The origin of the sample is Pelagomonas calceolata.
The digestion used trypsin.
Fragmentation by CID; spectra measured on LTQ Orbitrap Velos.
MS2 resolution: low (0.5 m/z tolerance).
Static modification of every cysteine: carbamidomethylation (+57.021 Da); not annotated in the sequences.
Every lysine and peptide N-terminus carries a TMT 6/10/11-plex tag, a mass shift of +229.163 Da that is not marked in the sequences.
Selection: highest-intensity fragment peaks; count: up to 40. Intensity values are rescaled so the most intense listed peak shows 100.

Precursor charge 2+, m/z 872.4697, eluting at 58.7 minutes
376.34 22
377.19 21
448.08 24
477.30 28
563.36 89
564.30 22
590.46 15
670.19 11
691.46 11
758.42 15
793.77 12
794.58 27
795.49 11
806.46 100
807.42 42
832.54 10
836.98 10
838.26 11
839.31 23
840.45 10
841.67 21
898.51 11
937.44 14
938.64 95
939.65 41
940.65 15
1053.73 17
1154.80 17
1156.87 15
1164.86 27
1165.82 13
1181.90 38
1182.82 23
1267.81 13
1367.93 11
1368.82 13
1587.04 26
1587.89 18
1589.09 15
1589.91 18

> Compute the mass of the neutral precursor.
1742.925 Da [(m/z − 1.00728) × 2].

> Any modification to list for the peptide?
No, there is none to report.

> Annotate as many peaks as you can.
y1 376.34
y2 477.30
y3 590.46
y5 794.58
y7 938.64
y8 1053.73
y9 1181.90
y11 1367.93
b3 563.36
b4 691.46
b5 806.46
b9 1154.80
b10 1267.81
b11 1368.82
b3 13C 564.30
y5 13C 795.49
b5 13C 807.42
y7 13C 939.65
y9 13C 1182.82

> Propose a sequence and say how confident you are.
FADQDGSGFITK
Confidence in the match: 99%

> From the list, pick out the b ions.
b3, b4, b5, b9, b10 and b11.

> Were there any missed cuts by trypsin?
Missed sites: 0.